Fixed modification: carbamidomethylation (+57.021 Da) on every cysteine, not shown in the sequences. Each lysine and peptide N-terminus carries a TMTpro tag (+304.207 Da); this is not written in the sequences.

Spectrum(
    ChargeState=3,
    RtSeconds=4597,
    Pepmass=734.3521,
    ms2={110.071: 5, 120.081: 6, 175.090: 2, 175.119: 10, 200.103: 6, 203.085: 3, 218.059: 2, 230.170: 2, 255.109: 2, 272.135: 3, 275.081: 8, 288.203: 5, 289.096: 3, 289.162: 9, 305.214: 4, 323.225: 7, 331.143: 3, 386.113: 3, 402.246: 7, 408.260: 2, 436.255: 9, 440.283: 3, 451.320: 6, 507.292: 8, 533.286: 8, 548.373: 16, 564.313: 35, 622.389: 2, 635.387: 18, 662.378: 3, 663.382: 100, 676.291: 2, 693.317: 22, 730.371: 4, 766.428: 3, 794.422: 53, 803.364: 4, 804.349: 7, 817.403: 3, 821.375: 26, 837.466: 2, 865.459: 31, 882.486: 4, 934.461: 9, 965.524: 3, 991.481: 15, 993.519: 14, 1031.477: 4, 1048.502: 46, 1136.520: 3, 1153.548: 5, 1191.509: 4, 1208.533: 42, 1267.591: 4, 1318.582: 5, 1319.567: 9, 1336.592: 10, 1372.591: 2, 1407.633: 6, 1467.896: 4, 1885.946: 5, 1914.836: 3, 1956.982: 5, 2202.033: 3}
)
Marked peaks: 175.12 is y1, 289.16 is y2, 402.25 is y3, 533.29 is y4, 693.32 is y5, 821.38 is y6, 934.46 is y7, 991.48 is y8, 1048.50 is y9, 1208.53 is y10, 1336.59 is y11, 1407.63 is y12, 436.26 is b1, 507.29 is b2, 564.31 is b3, 663.38 is b4, 794.42 is b5, 865.46 is b6, 993.52 is b7, 1153.55 is b8, 1267.59 is b10, 272.14 is y2-NH3, 676.29 is y5-NH3, 804.35 is y6-NH3, 1031.48 is y9-NH3, 1191.51 is y10-NH3, 1319.57 is y11-NH3, 1136.52 is b8-NH3, 408.26 is a1, 635.39 is a4, 766.43 is a5, 837.47 is a6, 965.52 is a7, 175.09 is internal-MA-CO, 200.10 is internal-AQ, 203.09 is internal-MA, 218.06 is internal-CG, 275.08 is internal-CGG, 289.10 is internal-QC, 331.14 is internal-MAQ, 305.21 is tag ion
First choice: MAGVMAQCGGLQCMLNR
Reliability: very strong, 99%
Close rivals: none
Modifications: only the fixed ones; Calculated mass: 2200.0368 Da; Mass error: -1.1 ppm; Intensity explained: 85%; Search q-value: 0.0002; Source protein: E3 ubiquitin-protein ligase UBR4 (Ubr4, Q2TL32); Position in protein: 4486-4502; Observed mass: 2200.034 Da; Residues whose order the peaks leave open: none

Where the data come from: The sample material stems from Rattus norvegicus. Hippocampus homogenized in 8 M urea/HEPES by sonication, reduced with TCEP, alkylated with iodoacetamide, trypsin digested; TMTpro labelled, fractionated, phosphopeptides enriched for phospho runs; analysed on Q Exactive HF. Experimental condition: material: hippocampus; time: aged (70 weeks old at start); tmt mix: ethanol gavage and water gavage rats; fraction: 14. Protease for the digest: trypsin. Source instrument: Q Exactive HF.